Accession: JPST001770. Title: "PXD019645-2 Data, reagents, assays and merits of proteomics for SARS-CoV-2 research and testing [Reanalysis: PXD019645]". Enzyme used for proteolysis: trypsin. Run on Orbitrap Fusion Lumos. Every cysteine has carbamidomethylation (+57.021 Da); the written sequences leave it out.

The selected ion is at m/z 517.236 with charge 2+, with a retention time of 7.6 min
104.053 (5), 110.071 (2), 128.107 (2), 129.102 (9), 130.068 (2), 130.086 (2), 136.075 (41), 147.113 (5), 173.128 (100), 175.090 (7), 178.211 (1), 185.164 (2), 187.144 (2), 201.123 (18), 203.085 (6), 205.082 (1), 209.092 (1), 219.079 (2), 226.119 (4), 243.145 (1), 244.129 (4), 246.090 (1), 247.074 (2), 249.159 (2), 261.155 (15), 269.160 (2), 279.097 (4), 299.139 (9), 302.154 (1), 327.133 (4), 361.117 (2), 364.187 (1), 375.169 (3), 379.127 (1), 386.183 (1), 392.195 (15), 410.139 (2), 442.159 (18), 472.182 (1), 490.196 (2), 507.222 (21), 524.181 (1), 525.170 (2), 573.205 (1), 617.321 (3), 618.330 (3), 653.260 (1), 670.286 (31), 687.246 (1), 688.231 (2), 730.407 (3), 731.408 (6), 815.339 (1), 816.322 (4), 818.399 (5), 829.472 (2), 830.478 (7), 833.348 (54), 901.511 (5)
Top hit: SLYYDMNK, 99%
Mods: none
Monoisotopic mass: 1032.4586 Da
Cleavages seen: 6 of 7
Measured neutral mass: 1032.457 Da
Residues whose order the peaks leave open: S1-L2
Fragment annotation:
m/z 147.113: y1
m/z 261.155: y2
m/z 392.195: y3
m/z 507.222: y4
m/z 670.286: y5
m/z 833.348: y6
m/z 201.123: b2
m/z 364.187: b3
m/z 129.102: y1-H2O
m/z 130.086: y1-NH3
m/z 243.145: y2-H2O
m/z 244.129: y2-NH3
m/z 375.169: y3-NH3
m/z 490.196: y4-NH3
m/z 653.260: y5-NH3
m/z 327.133: y5-NH3²⁺
m/z 815.339: y6-H2O
m/z 816.322: y6-NH3
m/z 173.128: a2
m/z 219.079: int DM-CO
m/z 246.090: int MN
m/z 247.074: int DM
m/z 279.097: int YD
m/z 361.117: int DMN
m/z 410.139: int YDM
m/z 442.159: int YYD
m/z 524.181: int YDMN
m/z 573.205: int YYDM
m/z 104.053: immonium M
m/z 136.075: immonium Y